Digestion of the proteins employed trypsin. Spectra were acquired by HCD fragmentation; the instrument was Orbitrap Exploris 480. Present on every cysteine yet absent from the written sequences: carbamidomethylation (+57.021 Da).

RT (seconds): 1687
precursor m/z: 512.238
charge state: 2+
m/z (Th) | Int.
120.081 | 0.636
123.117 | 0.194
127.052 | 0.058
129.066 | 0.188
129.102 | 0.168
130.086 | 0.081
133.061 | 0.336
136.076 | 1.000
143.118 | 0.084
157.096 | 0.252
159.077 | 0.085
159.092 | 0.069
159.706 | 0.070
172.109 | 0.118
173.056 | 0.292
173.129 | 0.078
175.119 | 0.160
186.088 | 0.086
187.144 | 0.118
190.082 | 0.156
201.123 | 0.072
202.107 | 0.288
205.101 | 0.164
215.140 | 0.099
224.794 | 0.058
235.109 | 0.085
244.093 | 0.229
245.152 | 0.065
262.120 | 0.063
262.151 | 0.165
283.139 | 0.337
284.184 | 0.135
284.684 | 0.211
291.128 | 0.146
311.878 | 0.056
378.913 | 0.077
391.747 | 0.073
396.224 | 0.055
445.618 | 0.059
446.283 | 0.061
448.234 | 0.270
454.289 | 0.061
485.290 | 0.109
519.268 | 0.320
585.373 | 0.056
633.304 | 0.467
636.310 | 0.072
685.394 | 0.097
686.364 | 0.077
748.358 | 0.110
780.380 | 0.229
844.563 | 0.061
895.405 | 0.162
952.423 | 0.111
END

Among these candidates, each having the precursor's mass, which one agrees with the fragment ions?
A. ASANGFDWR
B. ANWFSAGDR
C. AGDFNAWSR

Option C. Matched b and y ions: 3 for A, 3 for B and 9 for C.

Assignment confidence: secure
Fragment ions:
m/z 120.081: Imm-F
m/z 519.268: y4
m/z 448.234: y3
m/z 780.380: y6
m/z 244.093: b3
m/z 129.066: b2
m/z 262.151: y2
m/z 895.405: y7
m/z 175.119: y1
m/z 952.423: y8
m/z 159.092: Imm-W